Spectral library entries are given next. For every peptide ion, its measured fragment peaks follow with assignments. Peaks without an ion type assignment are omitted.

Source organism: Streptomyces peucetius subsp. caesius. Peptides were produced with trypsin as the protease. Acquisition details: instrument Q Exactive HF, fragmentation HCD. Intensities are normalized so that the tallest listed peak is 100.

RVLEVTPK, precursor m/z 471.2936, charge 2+
244.166: 100% [y2]
70.066: 90% [imm. P]
129.102: 86% [y1-H2O]
86.097: 73% [imm. L/I]
72.081: 57% [imm. V]
84.081: 52% [imm. K-NH3]
698.421: 36% [b6]
147.113: 36% [y1]
226.155: 30% [y2-H2O]
498.304: 27% [b4]
74.061: 23% [imm. T]
597.373: 23% [b5]
112.087: 21% [imm. R-NH3]
462.287: 19% [p-H2O^2+]
670.428: 17% [a6]
680.409: 15% [b6-H2O]
84.045: 13% [imm. E-H2O]
130.087: 12% [y1-NH3]
Confidence: confident, 99%